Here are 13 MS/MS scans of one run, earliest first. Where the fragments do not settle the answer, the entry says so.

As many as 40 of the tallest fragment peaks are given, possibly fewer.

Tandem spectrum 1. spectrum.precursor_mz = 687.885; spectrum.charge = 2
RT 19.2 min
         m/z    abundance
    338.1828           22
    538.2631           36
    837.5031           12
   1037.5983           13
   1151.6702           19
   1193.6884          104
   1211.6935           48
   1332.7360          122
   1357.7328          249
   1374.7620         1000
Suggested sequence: RVRKPAEAERY [90%]
Molecular formula: C59H99N21O17 | Calculated mass: 1373.7528 Da | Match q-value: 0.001 | Protein: Flotillin-1 (FLOT1, O75955) | Residues the ladder does not order: R1-E7, A8-E9
Peak annotations: {"parent": 1374.7620, "b(10)": 1193.6884, "y(4)": 538.2631, "y(2)": 338.1828, "b(7)": 837.5031}

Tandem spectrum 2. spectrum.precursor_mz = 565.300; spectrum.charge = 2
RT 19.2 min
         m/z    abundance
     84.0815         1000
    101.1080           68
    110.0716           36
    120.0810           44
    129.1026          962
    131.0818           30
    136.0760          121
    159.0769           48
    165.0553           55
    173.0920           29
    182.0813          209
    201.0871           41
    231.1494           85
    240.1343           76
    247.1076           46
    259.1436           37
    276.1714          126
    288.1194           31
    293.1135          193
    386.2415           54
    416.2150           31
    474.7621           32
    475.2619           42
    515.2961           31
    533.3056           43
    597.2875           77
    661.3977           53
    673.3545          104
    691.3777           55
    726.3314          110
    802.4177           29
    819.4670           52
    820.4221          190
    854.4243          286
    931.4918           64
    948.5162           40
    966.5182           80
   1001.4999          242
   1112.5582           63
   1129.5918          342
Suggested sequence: KFKEKSAEY [99%]
Molecular formula: C52H80N12O16 | Calculated mass: 1128.5815 Da | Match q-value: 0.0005 | Protein: Protein BCAP (ODF2L, Q9ULJ1) | Residues the ladder does not order: S6-A7
Peak annotations: {"imm K-NH3": 84.0815, "parent": 1129.5918, "y(7)": 854.4243, "y(8)": 1001.4999, "y(1)": 182.0813, "y(2)-H2O": 293.1135, "b(2)": 276.1714, "imm Y": 136.0760, "y(6)": 726.3314, "y(5)": 597.2875, "a(1)": 101.1080, "b(8)-NH3": 931.4918, "KEK internal": 386.2415, "b(5)": 661.3977, "b(7)": 819.4670, "imm F": 120.0810, "b(4)": 533.3056, "b(8)": 948.5162, "b(2)-NH3": 259.1436, "b(8)²⁺": 474.7621, "EKSA internal": 416.2150, "b(4)-H2O": 515.2961, "SAE internal": 288.1194}

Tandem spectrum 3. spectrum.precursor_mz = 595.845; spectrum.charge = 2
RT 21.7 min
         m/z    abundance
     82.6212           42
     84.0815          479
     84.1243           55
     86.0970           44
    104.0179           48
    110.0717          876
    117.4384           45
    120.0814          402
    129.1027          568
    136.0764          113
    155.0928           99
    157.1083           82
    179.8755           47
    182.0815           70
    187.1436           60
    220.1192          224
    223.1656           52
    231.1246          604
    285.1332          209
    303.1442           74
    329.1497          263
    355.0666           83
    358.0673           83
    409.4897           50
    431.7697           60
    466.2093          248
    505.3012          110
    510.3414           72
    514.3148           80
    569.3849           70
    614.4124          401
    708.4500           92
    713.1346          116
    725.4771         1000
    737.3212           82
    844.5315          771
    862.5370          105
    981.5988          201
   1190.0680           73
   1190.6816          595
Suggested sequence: RLKQAKHFY [90%]
Molecular formula: C56H87N17O12 | Calculated mass: 1189.6720 Da | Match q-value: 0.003 | Protein: Sacsin (SACS, Q9NZJ4) | Residues the ladder does not order: R1-K6
Peak annotations: {"b(6)": 725.4771, "imm H": 110.0717, "b(7)-H2O": 844.5315, "parent": 1190.6816, "imm K-NH3": 84.0815, "imm F": 120.0814, "y(2)": 329.1497, "y(3)": 466.2093, "HF internal": 285.1332, "imm Y": 136.0764, "b(8)²⁺": 505.3012, "b(7)": 862.5370, "b(6)-NH3": 708.4500, "y(1)": 182.0815, "b(7)²⁺": 431.7697, "imm L/I": 86.0970}

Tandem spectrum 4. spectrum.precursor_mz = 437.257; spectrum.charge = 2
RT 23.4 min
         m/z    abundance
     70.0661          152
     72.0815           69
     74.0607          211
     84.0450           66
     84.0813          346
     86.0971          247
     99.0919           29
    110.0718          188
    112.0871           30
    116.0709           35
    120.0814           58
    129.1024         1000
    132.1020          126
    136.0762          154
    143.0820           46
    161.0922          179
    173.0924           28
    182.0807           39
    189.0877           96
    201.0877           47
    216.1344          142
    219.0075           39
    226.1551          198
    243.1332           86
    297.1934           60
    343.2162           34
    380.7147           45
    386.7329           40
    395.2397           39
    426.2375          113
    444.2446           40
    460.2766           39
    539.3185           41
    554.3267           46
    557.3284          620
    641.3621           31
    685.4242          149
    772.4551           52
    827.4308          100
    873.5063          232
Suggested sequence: TSKPKAEL [99%]
Molecular formula: C38H68N10O13 | Calculated mass: 872.4967 Da | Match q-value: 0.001 | Protein: Ankyrin repeat and SAM domain-containing protein 1A (ANKS1A, Q92625) | Residues the ladder does not order: K5-E7
Peak annotations: {"y(5)": 557.3284, "imm K-NH3": 84.0813, "imm L/I": 86.0971, "parent": 873.5063, "a(1)": 74.0607, "a(2)": 161.0922, "imm P": 70.0661, "y(6)": 685.4242, "y(1)": 132.1020, "PKAE internal": 426.2375, "b(2)": 189.0877, "y(2)-H2O": 243.1332, "imm E-H2O": 84.0450, "PKA internal": 297.1934, "y(7)": 772.4551, "y(5)-H2O": 539.3185, "y(7)²⁺": 386.7329, "y(4)": 460.2766, "y(6)²⁺": 343.2162}

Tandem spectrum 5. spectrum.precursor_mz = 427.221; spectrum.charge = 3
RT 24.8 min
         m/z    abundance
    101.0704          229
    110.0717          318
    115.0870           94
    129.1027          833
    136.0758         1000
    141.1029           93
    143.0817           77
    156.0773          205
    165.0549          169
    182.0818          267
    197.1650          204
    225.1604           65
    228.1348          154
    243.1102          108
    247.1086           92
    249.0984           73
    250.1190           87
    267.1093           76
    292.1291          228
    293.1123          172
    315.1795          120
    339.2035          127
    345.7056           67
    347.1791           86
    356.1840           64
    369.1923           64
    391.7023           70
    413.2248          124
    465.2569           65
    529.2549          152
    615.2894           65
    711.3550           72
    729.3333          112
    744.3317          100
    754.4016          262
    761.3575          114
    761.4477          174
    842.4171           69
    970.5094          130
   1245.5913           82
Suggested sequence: KLNYGKEHQY [90%]
Molecular formula: C58H86N16O17 | Calculated mass: 1278.6357 Da | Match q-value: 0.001 | Protein: Calsyntenin-1 (CLSTN1, O94985) | Residues the ladder does not order: K1-Y4, G5-H8
Peak annotations: {"imm Y": 136.0758, "imm H": 110.0717, "y(1)": 182.0818, "imm Q": 101.0704, "y(2)-H2O": 292.1291, "y(2)-NH3": 293.1123, "b(8)": 970.5094, "b(3)-NH3": 339.2035, "y(6)": 761.3575, "y(6)-NH3": 744.3317, "b(2)-NH3": 225.1604}

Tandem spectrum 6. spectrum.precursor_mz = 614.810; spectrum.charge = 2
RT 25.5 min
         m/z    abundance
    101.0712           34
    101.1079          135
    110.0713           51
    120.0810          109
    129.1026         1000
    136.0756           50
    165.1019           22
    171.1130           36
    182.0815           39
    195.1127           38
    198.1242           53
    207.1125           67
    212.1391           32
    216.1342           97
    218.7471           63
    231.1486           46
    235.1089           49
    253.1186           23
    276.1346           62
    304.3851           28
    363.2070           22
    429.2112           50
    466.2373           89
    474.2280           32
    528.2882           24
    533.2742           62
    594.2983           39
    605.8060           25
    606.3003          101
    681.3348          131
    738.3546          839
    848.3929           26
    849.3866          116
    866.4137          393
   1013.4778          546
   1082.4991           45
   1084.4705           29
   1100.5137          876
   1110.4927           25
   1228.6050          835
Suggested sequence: KSFQGSQGRAY [99%]
Molecular formula: C53H81N17O17 | Calculated mass: 1227.5996 Da | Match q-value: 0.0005 | Residues the ladder does not order: G8-R9
Peak annotations: {"y(10)": 1100.5137, "y(7)": 738.3546, "parent": 1228.6050, "y(9)": 1013.4778, "y(8)": 866.4137, "a(1)": 101.1079, "y(6)": 681.3348, "y(8)-NH3": 849.3866, "imm F": 120.0810, "parent-NH3²⁺": 606.3003, "b(2)": 216.1342, "y(4)": 466.2373, "FQ internal": 276.1346, "b(2)-H2O": 198.1242, "imm Y": 136.0756, "y(2)-H2O": 235.1089, "y(10)-H2O": 1082.4991, "y(5)": 594.2983, "y(1)": 182.0815, "imm Q": 101.0712, "y(8)-H2O": 848.3929, "parent-H2O²⁺": 605.8060, "y(2)": 253.1186, "b(3)": 363.2070}

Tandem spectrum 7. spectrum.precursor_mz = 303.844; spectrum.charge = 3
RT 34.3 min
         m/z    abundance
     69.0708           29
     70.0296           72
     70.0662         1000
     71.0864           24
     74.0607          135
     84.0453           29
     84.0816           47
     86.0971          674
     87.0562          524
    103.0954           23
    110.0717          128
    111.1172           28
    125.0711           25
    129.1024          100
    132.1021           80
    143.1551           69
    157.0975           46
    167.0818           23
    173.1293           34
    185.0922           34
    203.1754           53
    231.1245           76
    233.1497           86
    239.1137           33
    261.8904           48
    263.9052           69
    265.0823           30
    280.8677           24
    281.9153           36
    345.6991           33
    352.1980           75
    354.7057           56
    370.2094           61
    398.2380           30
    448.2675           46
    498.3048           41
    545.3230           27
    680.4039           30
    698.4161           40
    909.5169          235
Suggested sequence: NPSLKHTL [99%]
Molecular formula: C40H68N12O12 | Calculated mass: 908.5080 Da | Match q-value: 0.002 | Protein: Ski-like protein (SKIL, P12757) | Residues the ladder does not order: S3-L4
Peak annotations: {"imm P": 70.0662, "imm L/I": 86.0971, "a(1)": 87.0562, "parent": 909.5169, "imm T": 74.0607, "imm H": 110.0717, "y(2)": 233.1497, "y(1)": 132.1021, "y(3)-H2O": 352.1980, "y(3)": 370.2094, "imm K-NH3": 84.0816, "PS-CO internal": 157.0975, "y(4)": 498.3048, "y(6)": 698.4161, "PS internal": 185.0922, "HT internal": 239.1137, "y(6)-H2O": 680.4039, "y(7)²⁺": 398.2380, "PS-H2O internal": 167.0818}

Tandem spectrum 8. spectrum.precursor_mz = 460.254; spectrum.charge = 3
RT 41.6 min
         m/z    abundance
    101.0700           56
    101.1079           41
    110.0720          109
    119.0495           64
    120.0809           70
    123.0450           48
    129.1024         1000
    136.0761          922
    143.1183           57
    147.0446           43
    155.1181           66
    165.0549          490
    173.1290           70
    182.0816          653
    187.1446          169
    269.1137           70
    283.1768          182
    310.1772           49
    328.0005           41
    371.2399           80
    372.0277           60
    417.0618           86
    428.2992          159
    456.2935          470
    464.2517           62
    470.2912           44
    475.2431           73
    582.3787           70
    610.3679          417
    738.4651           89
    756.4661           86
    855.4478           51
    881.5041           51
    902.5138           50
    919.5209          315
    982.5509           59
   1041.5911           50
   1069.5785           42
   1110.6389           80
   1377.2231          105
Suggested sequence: KTIAQRIQNGSY [90%]
Molecular formula: C59H99N19O19 | Calculated mass: 1377.7365 Da | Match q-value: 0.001 | Protein: Protein polybromo-1 (PBRM1, Q86U86) | Residues the ladder does not order: K1-Q8, N9-G10
Peak annotations: {"imm Y": 136.0761, "y(1)": 182.0816, "b(10)": 1110.6389, "y(2)": 269.1137, "imm Q": 101.0700, "b(8)²⁺": 470.2912, "a(1)": 101.1079}

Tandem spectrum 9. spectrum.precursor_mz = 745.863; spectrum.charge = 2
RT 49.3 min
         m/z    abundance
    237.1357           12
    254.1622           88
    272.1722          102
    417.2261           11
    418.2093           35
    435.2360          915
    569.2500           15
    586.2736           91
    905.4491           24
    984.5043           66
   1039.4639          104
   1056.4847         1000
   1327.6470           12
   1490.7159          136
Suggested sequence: RWQDIQNDPRY [60%]; alternatively something else [40%]
Peak annotations: {"b(8)": 1056.4847, "y(3)": 435.2360, "parent": 1490.7159, "b(8)-NH3": 1039.4639, "b(4)": 586.2736, "PR internal": 254.1622, "y(3)-NH3": 418.2093, "y(7)": 905.4491, "b(4)-NH3": 569.2500, "y(3)-H2O": 417.2261}

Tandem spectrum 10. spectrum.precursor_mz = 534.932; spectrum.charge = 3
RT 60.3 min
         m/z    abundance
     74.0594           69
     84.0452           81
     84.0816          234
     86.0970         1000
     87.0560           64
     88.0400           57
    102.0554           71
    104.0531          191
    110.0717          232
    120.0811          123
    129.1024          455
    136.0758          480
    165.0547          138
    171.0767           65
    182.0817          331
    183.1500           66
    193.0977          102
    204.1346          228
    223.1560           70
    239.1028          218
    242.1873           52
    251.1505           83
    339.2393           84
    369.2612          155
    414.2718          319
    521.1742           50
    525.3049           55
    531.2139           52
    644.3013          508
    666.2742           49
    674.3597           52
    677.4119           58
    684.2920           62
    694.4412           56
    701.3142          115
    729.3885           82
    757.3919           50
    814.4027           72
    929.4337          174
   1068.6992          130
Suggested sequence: LDRSGDLGDMEPLKG [90%]
Molecular formula: C66H111N19O25S | Calculated mass: 1601.7719 Da | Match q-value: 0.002 | Protein: Catenin delta-1 (CTNND1, O60716) | Residues the ladder does not order: L1-D6, M10-E11, P12-L13, K14-G15
Peak annotations: {"imm L/I": 86.0970, "b(6)": 644.3013, "y(4)": 414.2718, "imm K-NH3": 84.0816, "y(2)": 204.1346, "imm M": 104.0531, "b(9)": 929.4337, "PLK internal": 339.2393, "a(7)": 729.3885, "imm E-H2O": 84.0452, "b(8)": 814.4027, "imm E": 102.0554, "imm D": 88.0400, "y(5)-H2O": 525.3049, "LK internal": 242.1873, "y(6)": 674.3597, "b(7)": 757.3919}

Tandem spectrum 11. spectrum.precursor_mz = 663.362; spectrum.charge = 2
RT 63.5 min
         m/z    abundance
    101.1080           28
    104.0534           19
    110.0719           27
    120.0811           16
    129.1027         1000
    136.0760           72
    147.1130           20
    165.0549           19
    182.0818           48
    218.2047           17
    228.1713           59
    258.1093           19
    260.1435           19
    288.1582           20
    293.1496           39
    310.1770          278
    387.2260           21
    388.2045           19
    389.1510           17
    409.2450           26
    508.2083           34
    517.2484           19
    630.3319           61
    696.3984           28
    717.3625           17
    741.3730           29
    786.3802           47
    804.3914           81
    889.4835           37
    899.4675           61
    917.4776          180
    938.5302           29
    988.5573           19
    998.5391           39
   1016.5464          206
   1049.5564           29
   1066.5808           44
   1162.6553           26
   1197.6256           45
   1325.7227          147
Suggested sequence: KMQEISSLVKY [99%]
Molecular formula: C59H100N14O18S | Calculated mass: 1324.7061 Da | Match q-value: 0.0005 | Protein: Serine-protein kinase ATM (ATM, Q13315) | Residues the ladder does not order: none
Peak annotations: {"y(2)": 310.1770, "b(9)": 1016.5464, "b(8)": 917.4776, "parent": 1325.7227, "b(7)": 804.3914, "imm Y": 136.0760, "b(8)-H2O": 899.4675, "b(5)": 630.3319, "VK internal": 228.1713, "y(1)": 182.0818, "b(7)-H2O": 786.3802, "y(10)": 1197.6256, "y(9)": 1066.5808, "y(2)-NH3": 293.1496, "b(9)-H2O": 998.5391, "a(8)": 889.4835, "y(8)": 938.5302, "y(9)-NH3": 1049.5564, "a(1)": 101.1080, "y(6)": 696.3984, "y(3)": 409.2450, "SSLV internal": 387.2260, "ISS internal": 288.1582, "QE internal": 258.1093, "b(2)": 260.1435, "a(9)": 988.5573, "imm M": 104.0534, "b(3)": 388.2045, "b(4)": 517.2484, "b(6)": 717.3625, "MQE internal": 389.1510}

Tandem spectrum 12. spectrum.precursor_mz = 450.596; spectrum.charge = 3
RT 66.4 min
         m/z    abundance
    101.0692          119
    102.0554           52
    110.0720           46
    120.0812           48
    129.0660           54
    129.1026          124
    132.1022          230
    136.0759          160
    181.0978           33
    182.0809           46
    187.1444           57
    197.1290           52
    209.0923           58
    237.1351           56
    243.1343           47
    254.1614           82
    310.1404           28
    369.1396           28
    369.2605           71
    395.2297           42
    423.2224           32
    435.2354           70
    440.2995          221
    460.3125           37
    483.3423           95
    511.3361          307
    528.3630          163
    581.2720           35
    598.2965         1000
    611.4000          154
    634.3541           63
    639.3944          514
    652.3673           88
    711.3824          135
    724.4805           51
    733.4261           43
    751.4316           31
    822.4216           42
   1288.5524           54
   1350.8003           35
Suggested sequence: RILGAQLPRYY [99%]
Molecular formula: C63H100N18O15 | Calculated mass: 1348.7616 Da | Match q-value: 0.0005 | Protein: Pyridine nucleotide-disulfide oxidoreductase domain-containing protein 2 (PYROXD2, Q8N2H3) | Residues the ladder does not order: R1-G4, P8-Y10
Peak annotations: {"y(4)": 598.2965, "b(6)": 639.3944, "b(5)": 511.3361, "b(4)": 440.2995, "imm Y": 136.0759, "a(6)": 611.4000, "y(5)": 711.3824, "a(5)": 483.3423, "PR internal": 254.1614, "GA internal": 129.0660, "y(1)": 182.0809, "y(6)-NH3": 822.4216, "y(4)-NH3": 581.2720}

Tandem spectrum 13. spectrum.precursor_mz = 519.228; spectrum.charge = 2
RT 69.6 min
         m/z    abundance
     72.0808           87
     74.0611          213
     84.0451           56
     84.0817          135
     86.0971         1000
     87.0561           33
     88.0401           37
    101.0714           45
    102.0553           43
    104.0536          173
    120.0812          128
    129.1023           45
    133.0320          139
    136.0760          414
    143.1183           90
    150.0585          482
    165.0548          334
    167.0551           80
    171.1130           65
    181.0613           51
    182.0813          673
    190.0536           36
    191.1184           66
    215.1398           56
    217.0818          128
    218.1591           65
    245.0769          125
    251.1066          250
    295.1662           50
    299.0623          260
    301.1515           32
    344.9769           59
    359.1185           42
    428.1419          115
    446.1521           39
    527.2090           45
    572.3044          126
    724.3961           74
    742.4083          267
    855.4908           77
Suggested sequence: DENSVELTM [99%]
Molecular formula: C41H68N10O19S | Calculated mass: 1036.4383 Da | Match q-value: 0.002 | Protein: Neutral alpha-glucosidase AB (GANAB, Q14697) | Residues the ladder does not order: D1-E2, V5-L7
Peak annotations: {"imm L/I": 86.0971, "y(1)": 150.0585, "y(2)": 251.1066, "imm T": 74.0611, "imm M": 104.0536, "a(2)": 217.0818, "b(2)": 245.0769, "b(4)-H2O": 428.1419, "imm V": 72.0808, "imm E-H2O": 84.0451, "LT internal": 215.1398, "b(5)-H2O": 527.2090, "imm E": 102.0553, "b(3)": 359.1185, "b(4)": 446.1521, "a(1)": 88.0401, "imm N": 87.0561, "NSV internal": 301.1515}

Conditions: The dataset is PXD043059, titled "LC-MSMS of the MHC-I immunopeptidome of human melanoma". The sample originates from Homo sapiens. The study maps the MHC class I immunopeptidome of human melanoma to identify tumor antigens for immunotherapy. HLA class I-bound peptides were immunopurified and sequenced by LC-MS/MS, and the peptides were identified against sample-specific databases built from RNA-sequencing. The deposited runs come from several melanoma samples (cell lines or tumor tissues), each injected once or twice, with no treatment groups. Sample conditions: extract: MHC class I immunoprecipitated peptides. The workflow contained no protease digestion step. Instrument used: orbitrap.